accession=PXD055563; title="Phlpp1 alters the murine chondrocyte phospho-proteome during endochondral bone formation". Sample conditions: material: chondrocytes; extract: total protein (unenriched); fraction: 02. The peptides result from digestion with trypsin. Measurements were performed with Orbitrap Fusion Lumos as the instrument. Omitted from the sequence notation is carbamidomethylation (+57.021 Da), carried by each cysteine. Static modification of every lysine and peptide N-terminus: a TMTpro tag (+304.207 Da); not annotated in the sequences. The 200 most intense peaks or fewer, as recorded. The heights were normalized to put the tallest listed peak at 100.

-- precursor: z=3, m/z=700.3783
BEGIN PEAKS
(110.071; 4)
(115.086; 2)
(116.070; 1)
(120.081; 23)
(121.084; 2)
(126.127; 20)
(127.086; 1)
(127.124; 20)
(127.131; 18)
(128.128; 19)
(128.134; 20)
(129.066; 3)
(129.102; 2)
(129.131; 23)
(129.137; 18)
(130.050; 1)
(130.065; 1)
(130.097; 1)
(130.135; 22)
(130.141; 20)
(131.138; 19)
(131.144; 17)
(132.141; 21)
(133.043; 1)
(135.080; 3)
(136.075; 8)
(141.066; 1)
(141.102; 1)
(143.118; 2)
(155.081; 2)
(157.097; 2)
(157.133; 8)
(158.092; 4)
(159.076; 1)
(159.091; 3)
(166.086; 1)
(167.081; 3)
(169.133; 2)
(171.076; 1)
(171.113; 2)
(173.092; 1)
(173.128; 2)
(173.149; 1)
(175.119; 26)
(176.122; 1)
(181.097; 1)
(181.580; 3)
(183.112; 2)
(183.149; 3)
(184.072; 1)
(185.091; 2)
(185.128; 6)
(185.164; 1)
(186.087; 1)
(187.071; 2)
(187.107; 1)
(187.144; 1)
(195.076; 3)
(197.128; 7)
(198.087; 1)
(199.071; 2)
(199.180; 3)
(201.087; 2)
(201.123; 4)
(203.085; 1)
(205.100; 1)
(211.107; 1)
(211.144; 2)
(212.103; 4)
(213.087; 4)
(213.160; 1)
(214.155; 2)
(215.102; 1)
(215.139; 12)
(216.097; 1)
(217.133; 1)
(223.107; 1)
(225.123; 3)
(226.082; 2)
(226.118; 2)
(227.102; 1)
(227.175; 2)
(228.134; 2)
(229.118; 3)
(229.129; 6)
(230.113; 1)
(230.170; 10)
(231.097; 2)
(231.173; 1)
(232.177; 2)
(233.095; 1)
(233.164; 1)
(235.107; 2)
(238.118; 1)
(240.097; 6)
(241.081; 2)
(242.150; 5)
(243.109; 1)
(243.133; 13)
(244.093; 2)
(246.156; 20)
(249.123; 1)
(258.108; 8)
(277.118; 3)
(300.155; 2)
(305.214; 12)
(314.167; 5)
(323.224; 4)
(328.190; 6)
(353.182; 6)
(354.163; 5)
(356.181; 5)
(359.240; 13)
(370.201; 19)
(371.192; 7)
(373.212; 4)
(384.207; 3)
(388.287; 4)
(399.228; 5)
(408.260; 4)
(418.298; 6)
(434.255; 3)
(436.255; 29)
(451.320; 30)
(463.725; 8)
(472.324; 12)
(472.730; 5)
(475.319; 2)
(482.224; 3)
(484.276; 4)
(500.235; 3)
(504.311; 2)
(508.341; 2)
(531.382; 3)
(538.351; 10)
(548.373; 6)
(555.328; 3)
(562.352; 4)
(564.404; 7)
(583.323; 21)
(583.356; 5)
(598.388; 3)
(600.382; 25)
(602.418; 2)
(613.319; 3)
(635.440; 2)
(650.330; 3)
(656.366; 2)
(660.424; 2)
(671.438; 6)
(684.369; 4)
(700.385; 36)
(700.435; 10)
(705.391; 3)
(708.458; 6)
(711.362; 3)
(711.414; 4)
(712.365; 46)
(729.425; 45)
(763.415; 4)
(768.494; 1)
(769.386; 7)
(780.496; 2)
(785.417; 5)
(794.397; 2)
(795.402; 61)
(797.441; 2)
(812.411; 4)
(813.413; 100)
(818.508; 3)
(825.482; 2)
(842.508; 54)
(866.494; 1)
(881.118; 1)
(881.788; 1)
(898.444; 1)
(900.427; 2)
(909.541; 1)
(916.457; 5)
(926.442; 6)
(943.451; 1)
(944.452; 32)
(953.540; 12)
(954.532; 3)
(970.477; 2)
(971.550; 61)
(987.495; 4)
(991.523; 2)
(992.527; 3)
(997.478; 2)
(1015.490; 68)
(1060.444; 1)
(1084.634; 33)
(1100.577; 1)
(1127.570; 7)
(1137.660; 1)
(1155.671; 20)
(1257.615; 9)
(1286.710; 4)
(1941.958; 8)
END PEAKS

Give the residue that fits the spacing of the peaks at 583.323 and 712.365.
The residue matching the gap of 129.042 is glutamate (E), residue mass 129.043.

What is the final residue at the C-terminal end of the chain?
Residue: arginine (R).

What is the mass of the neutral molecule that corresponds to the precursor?
2098.113 Da [(m/z − 1.00728) × 3].

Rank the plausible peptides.
MFETMAIEIEQLLAR
Confidence: confident, 99%

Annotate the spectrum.
b4 = 813.41, b6 = 1015.49, b4-H2O = 795.40, y8 = 971.55, y7 = 842.51, b3 = 712.37, y6 = 729.43, y9 = 1084.63, b5 = 944.45, b1 = 436.26, y1 = 175.12, y5 = 600.38, reporter = 129.13, imm F = 120.08, reporter = 130.14, b2 = 583.32, reporter = 132.14, y2 = 246.16, reporter = 128.13, y10 = 1155.67, reporter = 126.13, reporter = 130.14, reporter = 127.12, reporter = 131.14, reporter = 128.13, reporter = 129.14, reporter = 127.13, reporter = 131.14, internal IE = 243.13, y3 = 359.24, y8-H2O = 953.54, internal IE-CO = 215.14, y4 = 472.32, intact tag = 305.21, b8 = 1257.62, internal EQ = 258.11, internal AI-CO = 157.13, internal IEQ = 371.19, b5-H2O = 926.44, internal IEQ-H2O = 353.18, internal AI = 185.13, y2-NH3 = 229.13, internal EQ-H2O = 240.10, a4 = 785.42, y5-NH3 = 583.36, a5 = 916.46, internal QL = 242.15, internal ET-H2O = 213.09, a6 = 987.50, a1 = 408.26, a3 = 684.37, internal IEQL = 484.28, y6-H2O = 711.41, y1-NH3 = 158.09, y11 = 1286.71, internal LL-CO = 199.18, internal FE = 277.12, y8-NH3 = 954.53, internal IE-H2O = 225.12, a2 = 555.33, internal EIEQ = 500.24, internal LL = 227.18, b6-H2O = 997.48, internal QL-CO = 214.16, imm F isotope = 121.08, internal ET = 231.10, y7-NH3 = 825.48, internal TM-CO = 205.10, internal TM = 233.10, internal FE-CO = 249.12, internal MA = 203.09, internal EQ-CO = 230.11, y1 isotope = 176.12, y10-H2O = 1137.66

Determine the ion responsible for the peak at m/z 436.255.
The ion at m/z 436.255 is b1, corresponding to the first residue (M), charge 1+.

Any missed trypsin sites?
None present.